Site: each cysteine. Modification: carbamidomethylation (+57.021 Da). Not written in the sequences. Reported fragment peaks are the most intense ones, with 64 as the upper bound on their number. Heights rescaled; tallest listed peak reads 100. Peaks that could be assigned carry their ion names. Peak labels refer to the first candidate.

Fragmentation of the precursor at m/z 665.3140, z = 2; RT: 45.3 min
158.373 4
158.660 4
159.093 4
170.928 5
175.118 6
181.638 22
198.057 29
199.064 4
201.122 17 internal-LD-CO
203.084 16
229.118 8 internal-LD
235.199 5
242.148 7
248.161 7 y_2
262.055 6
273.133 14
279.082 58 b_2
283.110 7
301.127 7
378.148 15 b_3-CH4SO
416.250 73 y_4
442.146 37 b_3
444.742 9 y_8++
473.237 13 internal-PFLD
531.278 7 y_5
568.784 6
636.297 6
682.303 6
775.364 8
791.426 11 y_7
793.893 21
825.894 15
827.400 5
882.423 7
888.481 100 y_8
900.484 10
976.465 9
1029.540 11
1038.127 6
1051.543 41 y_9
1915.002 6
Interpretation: MM(ox)YPFLDPATK, probability 0.70; else M(ox)MYPFLDPATK, probability 0.30
Protein match: Phosphatidylinositol transfer protein PDR17 (PDR17, P53844); Protein's organism: Saccharomyces cerevisiae; Observed mass: 1328.613 Da

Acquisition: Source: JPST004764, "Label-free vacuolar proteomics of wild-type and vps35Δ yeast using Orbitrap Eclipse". Sampled organism(s): Saccharomyces cerevisiae. Experimental condition: strain: BY4741; material: isolated vacuoles; genotype: vps35 deletion; time: stationary phase. The digest was prepared with trypsin. Run on Orbitrap Eclipse, fragmented with HCD.